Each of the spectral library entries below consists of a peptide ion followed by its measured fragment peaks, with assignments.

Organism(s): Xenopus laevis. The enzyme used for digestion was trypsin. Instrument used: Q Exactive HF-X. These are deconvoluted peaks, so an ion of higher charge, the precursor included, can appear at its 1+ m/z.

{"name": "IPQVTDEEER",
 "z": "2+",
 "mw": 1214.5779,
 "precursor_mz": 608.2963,
 "ms2": {"101.071": [6, "imm(Q)"],"115.087": 6,"126.055": 1,"175.119": [8, "y1"],"183.113": 2,"183.149": [8, "a2"],"198.124": [9, "int. PQ-CO"],"200.139": [3, "int. QV-CO"],"211.144": [7, "b2"],"226.118": [42, "int. PQ"],"228.134": [1, "int. QV"],"297.192": 1,"304.161": [10, "y2"],"321.191": [1, "b3-H2O"],"325.187": [13, "int. PQV"],"339.202": [4, "b3"],"389.663": [2, "y6++"],"408.223": 1,"426.236": [2, "int. PQVT"],"433.204": [3, "y3"],"438.271": [1, "b4"],"541.261": [2, "int. PQVTD"],"542.749": [2, "y9-H2O++"],"562.246": [15, "y4"],"677.273": [11, "y5"],"734.293": 1,"760.310": [1, "y6-H2O"],"778.320": [52, "y6"],"859.373": [1, "y7-H2O"],"877.389": [69, "y7"],"987.436": [17, "y8-H2O"],"988.422": [16, "y8-NH3"],"1005.447": [38, "y8"],"1067.461": 2,"1085.474": [24, "y9-NH3"],"1102.500": [100, "y9"],"1215.583": [9, "precursor"]}}
ID confidence: high, 99%

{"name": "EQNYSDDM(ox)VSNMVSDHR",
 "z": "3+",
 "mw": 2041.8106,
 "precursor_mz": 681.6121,
 "ms2": {"102.055": [24, "a1"],"104.053": [7, "imm(M)"],"110.071": [12, "imm(H)"],"120.081": 5,"129.066": 36,"129.102": 12,"133.043": 5,"136.076": [38, "imm(Y)"],"147.076": 13,"147.113": 6,"156.076": 4,"156.149": 9,"174.160": 3,"175.119": [21, "y1"],"195.076": 7,"201.124": 4,"202.082": [4, "int. SN"],"203.121": 3,"212.103": 12,"222.087": 6,"223.071": 7,"226.082": 3,"233.092": 4,"240.098": [45, "b2-H2O"],"241.082": [8, "b2-NH3"],"243.109": [4, "int. QN"],"243.134": 4,"250.119": [17, "int. NY-CO"],"258.108": [11, "b2"],"278.113": [6, "int. NY"],"301.638": 30,"312.177": [82, "y2"],"318.093": [18, "int. SDD"],"326.145": 6,"337.114": 13,"354.140": [46, "b3-H2O"],"372.150": [4, "b3"],"378.095": [4, "int. DDM(ox)"],"465.127": [5, "int. SDDM(ox)"],"481.213": 4,"489.209": 7,"514.237": [33, "y4"],"517.204": [4, "b4-H2O"],"531.292": 33,"563.210": 5,"602.328": 100,"613.307": [24, "y5"],"679.797": 3,"711.290": [5, "y12++"],"722.803": 5,"744.346": [10, "y6"],"746.294": [3, "y13-NH3++"],"858.387": [17, "y7"],"861.361": 3,"893.445": 5,"897.417": 20,"928.401": [3, "y8-NH3"],"945.417": [31, "y8"],"961.415": 28,"1044.488": [7, "y9"],"1060.486": 5,"1395.708": 10,"1482.732": 28,"1508.609": [19, "y13"]}}
ID confidence: high, 99%

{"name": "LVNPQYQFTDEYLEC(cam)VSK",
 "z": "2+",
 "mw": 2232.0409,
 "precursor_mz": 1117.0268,
 "ms2": {"115.087": 10,"129.103": [52, "y1-H2O"],"135.081": 18,"136.076": [33, "imm(Y)"],"138.055": 27,"147.113": [11, "y1"],"147.504": 9,"165.076": 8,"169.134": 10,"174.161": 100,"185.165": [23, "a2"],"204.087": 26,"213.160": [26, "b2"],"226.119": 31,"234.145": [10, "y2"],"245.139": 9,"261.157": 9,"283.141": 9,"301.628": 22,"301.650": 30,"321.132": 14,"323.136": 10,"327.202": [10, "b3"],"332.428": 9,"340.163": [14, "int. NPQ"],"366.139": 10,"493.245": [18, "y4"],"581.342": 24,"622.289": [14, "y5"],"803.170": 9,"832.398": 10,"896.886": [10, "y14-NH3++"],"898.440": [12, "y7"],"984.814": 14,"995.328": 8,"1035.534": 10,"1265.884": 10,"1390.629": [19, "y11"],"1550.122": 10,"1664.758": 10,"1681.736": [14, "y13"],"1799.332": 10,"1906.857": [33, "y15"],"1907.898": 10}}
ID confidence: high, 99%